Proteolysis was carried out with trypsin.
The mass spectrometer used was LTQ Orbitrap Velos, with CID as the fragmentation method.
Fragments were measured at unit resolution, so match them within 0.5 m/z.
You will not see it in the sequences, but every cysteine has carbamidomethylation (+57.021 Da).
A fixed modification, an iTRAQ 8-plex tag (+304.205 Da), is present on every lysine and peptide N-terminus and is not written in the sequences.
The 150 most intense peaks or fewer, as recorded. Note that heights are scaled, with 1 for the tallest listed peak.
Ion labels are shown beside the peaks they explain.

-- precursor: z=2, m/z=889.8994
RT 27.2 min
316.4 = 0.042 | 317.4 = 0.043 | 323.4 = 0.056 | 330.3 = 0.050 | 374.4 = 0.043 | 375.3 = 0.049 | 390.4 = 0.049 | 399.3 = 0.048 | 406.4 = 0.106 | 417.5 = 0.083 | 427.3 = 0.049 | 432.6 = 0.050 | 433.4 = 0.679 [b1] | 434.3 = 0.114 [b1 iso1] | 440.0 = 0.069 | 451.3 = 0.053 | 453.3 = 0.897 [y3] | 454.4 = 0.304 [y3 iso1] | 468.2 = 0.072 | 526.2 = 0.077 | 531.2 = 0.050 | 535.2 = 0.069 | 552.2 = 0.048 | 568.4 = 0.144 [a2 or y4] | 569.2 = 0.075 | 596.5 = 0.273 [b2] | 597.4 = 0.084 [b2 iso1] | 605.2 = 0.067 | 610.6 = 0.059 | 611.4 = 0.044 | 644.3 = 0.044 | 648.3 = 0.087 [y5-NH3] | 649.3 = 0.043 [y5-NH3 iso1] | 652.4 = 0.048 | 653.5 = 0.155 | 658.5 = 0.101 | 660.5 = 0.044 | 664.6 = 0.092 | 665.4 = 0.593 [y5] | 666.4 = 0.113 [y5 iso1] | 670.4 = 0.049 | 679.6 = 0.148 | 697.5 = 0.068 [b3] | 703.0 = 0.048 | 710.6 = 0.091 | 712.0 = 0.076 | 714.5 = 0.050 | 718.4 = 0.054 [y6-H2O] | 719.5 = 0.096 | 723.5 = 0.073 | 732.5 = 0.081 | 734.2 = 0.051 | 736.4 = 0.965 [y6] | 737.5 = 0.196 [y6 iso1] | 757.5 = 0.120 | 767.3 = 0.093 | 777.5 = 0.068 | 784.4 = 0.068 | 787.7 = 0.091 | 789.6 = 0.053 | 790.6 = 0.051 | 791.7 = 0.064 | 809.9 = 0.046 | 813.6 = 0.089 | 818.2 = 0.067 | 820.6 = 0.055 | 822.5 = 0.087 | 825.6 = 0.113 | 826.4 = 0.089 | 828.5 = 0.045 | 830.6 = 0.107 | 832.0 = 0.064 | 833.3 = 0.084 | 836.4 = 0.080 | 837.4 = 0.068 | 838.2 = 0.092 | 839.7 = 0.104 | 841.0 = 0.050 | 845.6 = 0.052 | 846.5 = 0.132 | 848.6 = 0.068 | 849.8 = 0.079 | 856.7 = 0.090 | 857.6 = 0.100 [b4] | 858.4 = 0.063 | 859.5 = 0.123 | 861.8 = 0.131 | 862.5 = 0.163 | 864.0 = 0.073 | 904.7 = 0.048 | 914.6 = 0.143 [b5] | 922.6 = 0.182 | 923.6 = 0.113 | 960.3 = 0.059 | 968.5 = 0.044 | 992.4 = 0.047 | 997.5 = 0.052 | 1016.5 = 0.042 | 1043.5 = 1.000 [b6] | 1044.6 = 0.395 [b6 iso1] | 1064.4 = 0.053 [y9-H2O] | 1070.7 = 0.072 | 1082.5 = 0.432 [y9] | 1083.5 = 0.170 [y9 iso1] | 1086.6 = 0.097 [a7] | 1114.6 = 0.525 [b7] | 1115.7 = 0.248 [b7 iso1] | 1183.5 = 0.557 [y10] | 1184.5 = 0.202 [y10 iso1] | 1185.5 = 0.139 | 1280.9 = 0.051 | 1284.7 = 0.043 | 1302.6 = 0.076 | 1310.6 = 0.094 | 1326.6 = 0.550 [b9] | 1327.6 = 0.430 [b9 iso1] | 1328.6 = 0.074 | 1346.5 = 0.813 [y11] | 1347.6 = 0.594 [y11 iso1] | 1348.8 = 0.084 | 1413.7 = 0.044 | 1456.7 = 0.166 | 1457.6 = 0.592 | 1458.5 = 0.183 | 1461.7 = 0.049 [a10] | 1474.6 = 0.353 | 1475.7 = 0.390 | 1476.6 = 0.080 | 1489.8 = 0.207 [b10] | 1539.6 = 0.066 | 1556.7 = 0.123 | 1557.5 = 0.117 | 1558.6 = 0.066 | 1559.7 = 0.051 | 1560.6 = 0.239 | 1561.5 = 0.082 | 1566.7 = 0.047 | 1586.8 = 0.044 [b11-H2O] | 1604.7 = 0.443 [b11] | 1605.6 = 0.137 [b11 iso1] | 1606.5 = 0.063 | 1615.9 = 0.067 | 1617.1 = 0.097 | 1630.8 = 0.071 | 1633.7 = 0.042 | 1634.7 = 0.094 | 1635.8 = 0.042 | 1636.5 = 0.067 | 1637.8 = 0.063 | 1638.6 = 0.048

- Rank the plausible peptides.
  QYTCGEAPDYDR (confidence 99%)

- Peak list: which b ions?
  b1, b2, b3, b4, b5, b6, b7, b9, b10 and b11.